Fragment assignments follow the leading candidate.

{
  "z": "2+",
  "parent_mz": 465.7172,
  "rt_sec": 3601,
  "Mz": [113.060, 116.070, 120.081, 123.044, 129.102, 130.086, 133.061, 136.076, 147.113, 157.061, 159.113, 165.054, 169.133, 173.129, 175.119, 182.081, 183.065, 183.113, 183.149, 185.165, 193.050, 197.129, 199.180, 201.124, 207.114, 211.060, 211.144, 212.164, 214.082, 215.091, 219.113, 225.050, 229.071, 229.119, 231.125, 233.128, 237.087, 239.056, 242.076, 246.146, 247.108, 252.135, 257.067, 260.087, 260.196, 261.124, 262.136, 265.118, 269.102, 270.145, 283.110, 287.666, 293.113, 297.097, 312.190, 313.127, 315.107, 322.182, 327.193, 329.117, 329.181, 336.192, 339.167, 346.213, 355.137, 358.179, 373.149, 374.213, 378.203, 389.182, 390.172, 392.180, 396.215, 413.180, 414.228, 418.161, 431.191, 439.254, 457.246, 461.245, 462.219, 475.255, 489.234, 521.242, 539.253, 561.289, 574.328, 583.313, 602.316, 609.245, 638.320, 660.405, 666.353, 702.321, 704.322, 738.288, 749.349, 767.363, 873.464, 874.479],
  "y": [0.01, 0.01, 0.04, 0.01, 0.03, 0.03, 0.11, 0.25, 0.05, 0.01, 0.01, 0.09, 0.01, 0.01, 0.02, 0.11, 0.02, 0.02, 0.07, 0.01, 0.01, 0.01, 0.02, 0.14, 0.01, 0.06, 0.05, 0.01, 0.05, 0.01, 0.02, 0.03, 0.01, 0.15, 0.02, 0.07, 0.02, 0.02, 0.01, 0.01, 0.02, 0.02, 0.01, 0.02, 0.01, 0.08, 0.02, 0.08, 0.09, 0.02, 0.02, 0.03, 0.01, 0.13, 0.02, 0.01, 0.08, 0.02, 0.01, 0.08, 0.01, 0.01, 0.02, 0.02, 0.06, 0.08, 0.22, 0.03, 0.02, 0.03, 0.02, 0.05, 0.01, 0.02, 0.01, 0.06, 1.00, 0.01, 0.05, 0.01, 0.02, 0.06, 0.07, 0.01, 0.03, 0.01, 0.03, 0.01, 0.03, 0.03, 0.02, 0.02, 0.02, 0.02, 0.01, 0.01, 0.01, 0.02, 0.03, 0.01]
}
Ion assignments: 136.076: Imm-Y; 182.081: y1; 201.124: a2; 229.119: b2; 265.118: y2-CH4SO; 329.117: y2; 358.179: int PIM(+15.99); 378.203: y3-CH4SO; 392.180: b3; 475.255: y4-CH4SO; 489.234: b4; 521.242: y4-H2O; 539.253: y4; 602.316: b5; 638.320: y5-CH4SO; 702.321: y5; 749.349: b6; 767.363: y6-CH4SO
Potential peptides: {"VEYPIM(+15.99)Y": "tentative, 50%", "anything else": "tentative, 50%"}
Measured neutral mass: 929.420 Da

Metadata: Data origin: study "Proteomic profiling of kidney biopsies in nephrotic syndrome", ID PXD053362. The sample was sourced from Homo sapiens. Conditions of this sample: material: laser-microdissected kidney biopsy tissue (FFPE); clinical group: idiopathic nephrotic syndrome. The peptides come from proteins digested with trypsin. Peptides were fragmented with HCD and the spectra were recorded on Orbitrap Exploris 480.